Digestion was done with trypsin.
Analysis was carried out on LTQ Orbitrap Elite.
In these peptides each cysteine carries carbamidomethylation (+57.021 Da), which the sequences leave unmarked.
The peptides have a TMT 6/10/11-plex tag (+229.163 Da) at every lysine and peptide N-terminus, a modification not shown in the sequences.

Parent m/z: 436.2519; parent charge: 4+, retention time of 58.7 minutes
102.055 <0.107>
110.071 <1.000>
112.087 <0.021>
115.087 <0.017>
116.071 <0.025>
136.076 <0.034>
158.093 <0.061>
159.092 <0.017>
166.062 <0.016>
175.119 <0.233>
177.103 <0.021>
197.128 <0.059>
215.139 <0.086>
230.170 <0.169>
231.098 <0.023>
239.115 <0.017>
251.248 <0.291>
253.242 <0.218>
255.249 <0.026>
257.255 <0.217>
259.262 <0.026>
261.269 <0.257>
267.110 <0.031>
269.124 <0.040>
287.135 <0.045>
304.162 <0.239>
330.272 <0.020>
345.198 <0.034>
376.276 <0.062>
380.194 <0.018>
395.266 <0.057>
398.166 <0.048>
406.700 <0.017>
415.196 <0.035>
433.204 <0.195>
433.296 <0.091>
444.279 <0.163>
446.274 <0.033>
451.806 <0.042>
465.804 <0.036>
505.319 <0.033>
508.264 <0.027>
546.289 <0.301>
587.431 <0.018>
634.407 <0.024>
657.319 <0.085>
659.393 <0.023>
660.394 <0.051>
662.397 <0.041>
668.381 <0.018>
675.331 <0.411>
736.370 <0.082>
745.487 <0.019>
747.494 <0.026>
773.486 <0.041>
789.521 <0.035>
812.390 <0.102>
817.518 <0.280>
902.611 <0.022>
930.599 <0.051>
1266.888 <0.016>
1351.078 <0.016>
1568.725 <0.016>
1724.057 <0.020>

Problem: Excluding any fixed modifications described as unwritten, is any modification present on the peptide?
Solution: Modifications to report: none.

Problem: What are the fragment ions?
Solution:
  175.12 y1 +R
  304.16 y2 +E
  433.20 y3 +E
  546.29 y4 +I
  675.33 y5 +E
  812.39 y6 +H
  406.70 y6^2
  587.43 b1 +K
  817.52 b3 +TE
  930.60 b4 +I
  465.80 b4^2
  158.09 y1-NH3
  287.14 y2-NH3
  415.20 y3-H2O
  657.32 y5-H2O
  789.52 a3
  902.61 a4
  231.10 TE internal
  239.12 HE-CO internal
  267.11 HE internal
  380.19 EIH internal
  102.06 imm E
  110.07 imm H
  112.09 imm R-NH3
  230.17 whole tag

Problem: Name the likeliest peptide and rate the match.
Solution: KTEIHEIEER
ID confidence: 99%
Also possible: none found

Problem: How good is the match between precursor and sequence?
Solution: That is an error of +0.5 ppm, since the calculated m/z is 436.2517.

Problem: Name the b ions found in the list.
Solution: b1, b3 and b4.

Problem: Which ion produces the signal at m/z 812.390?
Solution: m/z 812.390: y6, the last 6 residues (HEIEER), charge 1+.

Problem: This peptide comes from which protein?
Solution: Dynein regulatory complex subunit 4 (MGAL_10B047056, A0A8B6FMQ5), residues 496 to 505 (other genes whose proteins hold it: 1).